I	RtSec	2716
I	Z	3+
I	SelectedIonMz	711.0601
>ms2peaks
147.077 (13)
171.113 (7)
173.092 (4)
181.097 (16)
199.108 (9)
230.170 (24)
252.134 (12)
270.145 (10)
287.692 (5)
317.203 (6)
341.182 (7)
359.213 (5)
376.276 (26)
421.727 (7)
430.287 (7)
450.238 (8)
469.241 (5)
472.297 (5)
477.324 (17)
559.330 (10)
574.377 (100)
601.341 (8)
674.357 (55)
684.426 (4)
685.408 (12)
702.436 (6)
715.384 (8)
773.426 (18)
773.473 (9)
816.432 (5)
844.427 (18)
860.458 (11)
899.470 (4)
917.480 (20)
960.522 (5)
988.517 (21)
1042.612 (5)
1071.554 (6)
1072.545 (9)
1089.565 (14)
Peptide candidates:
  [TMT6plex]-SIEDVSGATPTAAQPTK[TMT6plex] (0.99)
Molecular formula: C86[13C]8H157N21[15N]2O32
Precursor error: +0.5 ppm
Share of listed intensity explained: 84%
Bond coverage: 14 of 16
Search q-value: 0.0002
From protein: Dynactin subunit 1 (DCTN1-p150, P13496)
Taxon: Drosophila melanogaster
Neutral mass: 2130.158 Da
Residues the ladder does not order: P10-A12
Matched peaks: 171.113 int. TP-CO, 173.092 int. AT, 181.097 int. TP-H2O, 199.108 int. TP, 230.170 cleaved tag, 252.134 int. ATP-H2O, 270.145 int. ATP, 287.692 y3^2+, 317.203 b1, 341.182 int. PTAA, 376.276 y1, 430.287 b2, 469.241 int. PTAAQ, 477.324 y2, 559.330 b3, 574.377 y3, 674.357 b4, 684.426 y4-H2O, 685.408 y4-NH3, 702.436 y4, 773.426 b5, 773.473 y5, 860.458 b6, 899.470 b7-H2O, 917.480 b7, 960.522 a8, 988.517 b8, 1042.612 y8, 1071.554 b9-H2O, 1089.565 b9

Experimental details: The biological source of the sample is Drosophila melanogaster. Sample conditions: run type: fraction series; strain: w1118; material: thorax (skeletal muscle), male; mixed conditions: age 1 week and 8 weeks; fraction: 11. Protease for the digest: trypsin. These are HCD spectra acquired on Orbitrap Fusion.